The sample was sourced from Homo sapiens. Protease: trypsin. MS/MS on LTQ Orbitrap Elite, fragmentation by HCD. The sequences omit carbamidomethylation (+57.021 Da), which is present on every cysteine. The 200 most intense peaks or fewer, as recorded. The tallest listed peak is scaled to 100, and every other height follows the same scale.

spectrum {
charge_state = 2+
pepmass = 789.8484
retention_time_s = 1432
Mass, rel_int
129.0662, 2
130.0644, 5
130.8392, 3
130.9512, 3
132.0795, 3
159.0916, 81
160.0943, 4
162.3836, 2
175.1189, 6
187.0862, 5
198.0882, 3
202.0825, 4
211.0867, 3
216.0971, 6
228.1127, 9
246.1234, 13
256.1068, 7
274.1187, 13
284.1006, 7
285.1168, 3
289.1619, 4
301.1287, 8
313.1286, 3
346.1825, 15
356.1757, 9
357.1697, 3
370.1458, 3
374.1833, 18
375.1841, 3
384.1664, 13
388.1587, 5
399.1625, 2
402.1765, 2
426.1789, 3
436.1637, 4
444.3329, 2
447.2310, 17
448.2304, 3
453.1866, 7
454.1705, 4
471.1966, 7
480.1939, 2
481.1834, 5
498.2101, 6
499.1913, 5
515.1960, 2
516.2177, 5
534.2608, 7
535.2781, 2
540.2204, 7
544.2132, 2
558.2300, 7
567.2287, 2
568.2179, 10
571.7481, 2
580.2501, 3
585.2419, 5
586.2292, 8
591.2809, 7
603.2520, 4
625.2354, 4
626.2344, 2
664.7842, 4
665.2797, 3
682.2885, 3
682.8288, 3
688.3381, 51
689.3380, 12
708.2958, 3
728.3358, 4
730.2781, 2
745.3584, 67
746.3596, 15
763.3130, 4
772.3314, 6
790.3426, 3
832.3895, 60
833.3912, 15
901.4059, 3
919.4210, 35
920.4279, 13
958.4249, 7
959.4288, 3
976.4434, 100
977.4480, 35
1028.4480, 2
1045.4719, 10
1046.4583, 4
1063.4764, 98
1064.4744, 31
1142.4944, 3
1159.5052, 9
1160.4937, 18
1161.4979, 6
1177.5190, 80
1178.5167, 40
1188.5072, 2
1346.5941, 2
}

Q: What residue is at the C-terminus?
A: Residue: arginine (R).

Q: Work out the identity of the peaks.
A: 175.1189 -> y1 +R; 289.1619 -> y2 +N; 346.1825 -> y3 +G; 447.2310 -> y4 +T; 534.2608 -> y5 +S; 591.2809 -> y6 +G; 688.3381 -> y7 +P; 745.3584 -> y8 +G; 832.3895 -> y9 +S; 919.4210 -> y10 +S; 976.4434 -> y11 +G; 1063.4764 -> y12 +S; 1177.5190 -> y13 +N; 129.0662 -> b2 +AG; 216.0971 -> b3 +S; 402.1765 -> b4 +W; 516.2177 -> b5 +N; 603.2520 -> b6 +S; 728.3358 -> y8-NH3; 901.4059 -> y10-H2O; 958.4249 -> y11-H2O; 1045.4719 -> y12-H2O; 1046.4583 -> y12-NH3; 1159.5052 -> y13-H2O; 1160.4937 -> y13-NH3; 198.0882 -> b3-H2O; 384.1664 -> b4-H2O; 498.2101 -> b5-H2O; 499.1913 -> b5-NH3; 585.2419 -> b6-H2O; 586.2292 -> b6-NH3; 730.2781 -> b8-NH3; 374.1833 -> a4; 202.0825 -> int(NS); 246.1234 -> int(SW-CO); 256.1068 -> int(SW-H2O); 274.1187 -> int(SW); 301.1287 -> int(WN); 388.1587 -> int(SWN); 159.0916 -> imm(W); 160.0943 -> imm(W) iso1; 375.1841 -> a4 iso1; 448.2304 -> y4 iso1; 689.3380 -> y7 iso1; 746.3596 -> y8 iso1; 833.3912 -> y9 iso1; 920.4279 -> y10 iso1; 959.4288 -> y11-H2O iso1; 977.4480 -> y11 iso1; 1064.4744 -> y12 iso1; 1161.4979 -> y13-NH3 iso1; 1178.5167 -> y13 iso1

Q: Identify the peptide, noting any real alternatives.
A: AGSWNSGSSGPGSTGNR
Probability: 99%

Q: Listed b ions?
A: b2, b3, b4, b5 and b6.